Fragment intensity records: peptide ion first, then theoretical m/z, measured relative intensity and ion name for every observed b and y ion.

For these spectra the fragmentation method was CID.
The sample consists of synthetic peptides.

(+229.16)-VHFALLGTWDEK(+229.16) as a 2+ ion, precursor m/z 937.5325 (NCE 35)
(329.2386, 18%) = b1
(376.2757, 17%) = y1
(466.2975, 29%) = b2
(505.3183, 64%) = y2
(613.3660, 31%) = b3
(620.3453, 15%) = y3
(684.4031, 45%) = b4
(685.3770, 12%) = b10²⁺
(773.4168, 12%) = y11²⁺
(797.4871, 65%) = b5
(806.4246, 21%) = y4
(907.4723, 26%) = y5
(910.5712, 73%) = b6
(964.4937, 100%) = y6
(967.5927, 13%) = b7
(1068.6404, 6%) = b8
(1077.5778, 54%) = y7
(1190.6619, 37%) = y8
(1254.7196, 4%) = b9
(1261.6990, 45%) = y9
(1369.7466, 43%) = b10
(1408.7673, 30%) = y10
(1498.7892, 9%) = b11
(1545.8263, 31%) = y11

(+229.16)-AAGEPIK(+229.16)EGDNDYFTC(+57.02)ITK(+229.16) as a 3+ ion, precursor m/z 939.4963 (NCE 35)
(301.2073, 5%) = b1
(372.2444, 6%) = b2
(376.2757, 20%) = y1
(429.2659, 4%) = b3
(477.3234, 12%) = y2
(499.7808, 1%) = y6²⁺
(558.3085, 22%) = b4
(563.3552, 9%) = b7²⁺
(581.3124, 1%) = y7²⁺
(590.4075, 8%) = y3
(627.8765, 16%) = b8²⁺
(655.3613, 3%) = b5
(656.3873, 5%) = b9²⁺
(695.8474, 2%) = y9²⁺
(713.9008, 100%) = b10²⁺
(750.4381, 11%) = y4
(768.4453, 6%) = b6
(770.9222, 8%) = b11²⁺
(781.8715, 6%) = y11²⁺
(828.4357, 83%) = b12²⁺
(846.3928, 4%) = y12²⁺
(851.4858, 20%) = y5
(909.9673, 21%) = b13²⁺
(983.5015, 7%) = b14²⁺
(998.5542, 10%) = y6
(1025.0219, 15%) = y13²⁺
(1034.0254, 6%) = b15²⁺
(1081.5638, 1%) = y14²⁺
(1114.0408, 11%) = b16²⁺
(1125.7032, 6%) = b7
(1130.0902, 29%) = y15²⁺
(1161.6176, 34%) = y7
(1170.5828, 6%) = b17²⁺
(1194.6115, 3%) = y16²⁺
(1221.1066, 7%) = b18²⁺
(1223.1222, 10%) = y17²⁺
(1254.7458, 1%) = b8
(1258.6407, 17%) = y18²⁺
(1276.6445, 4%) = y8
(1390.6874, 22%) = y9
(1426.7942, 2%) = b10
(1505.7144, 1%) = y10
(1562.7358, 6%) = y11

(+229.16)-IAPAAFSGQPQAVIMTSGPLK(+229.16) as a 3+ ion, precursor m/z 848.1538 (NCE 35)
(343.2543, 5%) = b1
(376.2757, 13%) = y1
(414.2914, 8%) = b2
(489.3598, 4%) = y2
(511.3441, 3%) = b3
(538.3228, 1%) = y8²⁺
(582.3813, 2%) = b4
(586.4125, 76%) = y3
(587.8570, 16%) = y9²⁺
(623.3755, 3%) = y10²⁺
(643.4340, 100%) = y4
(653.4184, 8%) = b5
(687.4048, 2%) = y11²⁺
(730.4661, 26%) = y5
(735.9312, 18%) = y12²⁺
(799.9605, 2%) = y13²⁺
(800.4868, 14%) = b6
(828.4713, 3%) = y14²⁺
(831.5137, 16%) = y6
(871.9872, 3%) = y15²⁺
(887.5188, 4%) = b7
(944.5403, 7%) = b8
(945.5215, 2%) = y16²⁺
(962.5542, 16%) = y7
(1065.0850, 1%) = y19²⁺
(1072.5989, 26%) = b9
(1075.6383, 8%) = y8
(1174.7067, 1%) = y9
(1245.7438, 1%) = y10
(1297.7102, 1%) = b11
(1368.7473, 2%) = b12
(1467.8157, 4%) = b13
(1580.8998, 1%) = b14

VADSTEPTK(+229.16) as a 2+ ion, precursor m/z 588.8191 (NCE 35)
(286.1397, 2%) = b3
(352.2130, 1%) = y4²⁺
(373.1718, 3%) = b4
(376.2757, 9%) = y1
(402.7369, 1%) = y5²⁺
(446.2529, 1%) = y6²⁺
(474.2195, 6%) = b5
(477.3234, 3%) = y2
(503.7664, 7%) = y7²⁺
(539.2849, 3%) = y8²⁺
(574.3762, 100%) = y3
(603.2620, 26%) = b6
(700.3148, 1%) = b7
(703.4188, 11%) = y4
(801.3625, 3%) = b8
(804.4664, 4%) = y5
(891.4985, 2%) = y6
(1006.5255, 1%) = y7

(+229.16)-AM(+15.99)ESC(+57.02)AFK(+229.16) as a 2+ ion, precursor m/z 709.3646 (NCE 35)
(301.2073, 31%) = b1
(376.2757, 56%) = y1
(377.7096, 3%) = y4²⁺
(448.2427, 11%) = b2
(485.7469, 7%) = y6²⁺
(523.3442, 41%) = y2
(559.2646, 6%) = y7²⁺
(577.2853, 37%) = b3
(594.3813, 36%) = y3
(664.3173, 40%) = b4
(754.4119, 30%) = y4
(824.3480, 15%) = b5
(841.4440, 100%) = y5
(895.3851, 26%) = b6
(970.4865, 40%) = y6
(1042.4535, 41%) = b7
(1117.5220, 28%) = y7

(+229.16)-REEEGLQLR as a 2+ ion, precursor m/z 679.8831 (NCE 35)
(288.2030, 5%) = y2
(358.2085, 1%) = y6²⁺
(386.2713, 36%) = b1
(387.2032, 11%) = b4²⁺
(416.2616, 7%) = y3
(472.2560, 4%) = b6²⁺
(487.2511, 4%) = y8²⁺
(515.3139, 30%) = b2
(529.3456, 6%) = y4
(536.2852, 51%) = b7²⁺
(586.3671, 100%) = y5
(592.8273, 55%) = b8²⁺
(644.3565, 58%) = b3
(715.4097, 55%) = y6
(773.3991, 65%) = b4
(830.4205, 5%) = b5
(844.4523, 21%) = y7
(943.5046, 7%) = b6
(973.4949, 41%) = y8
(1071.5632, 17%) = b7
(1184.6472, 43%) = b8

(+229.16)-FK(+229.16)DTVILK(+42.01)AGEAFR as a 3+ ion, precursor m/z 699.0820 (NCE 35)
(322.1874, 3%) = y2
(367.7519, 3%) = b2²⁺
(377.2386, 5%) = b1
(393.2245, 18%) = y3
(410.7192, 2%) = y7²⁺
(425.2654, 100%) = b3²⁺
(467.2613, 4%) = y8²⁺
(475.7892, 21%) = b4²⁺
(522.2671, 3%) = y4
(523.8033, 2%) = y9²⁺
(525.3234, 30%) = b5²⁺
(579.2885, 26%) = y5
(581.8654, 73%) = b6²⁺
(623.8613, 3%) = y11²⁺
(638.4075, 44%) = b7²⁺
(650.3256, 42%) = y6
(681.3748, 7%) = y12²⁺
(723.4603, 41%) = b8²⁺
(758.9788, 34%) = b9²⁺
(787.4895, 14%) = b10²⁺
(820.4312, 28%) = y7
(849.5234, 4%) = b3
(852.0108, 25%) = b11²⁺
(860.0038, 8%) = y13²⁺
(887.5294, 17%) = b12²⁺
(933.5153, 30%) = y8
(950.5712, 2%) = b4
(961.0636, 3%) = b13²⁺
(1046.5994, 20%) = y9
(1049.6395, 10%) = b5
(1145.6677, 2%) = y10
(1162.7236, 5%) = b6
(1246.7155, 26%) = y11
(1275.8077, 5%) = b7
(1361.7423, 2%) = y12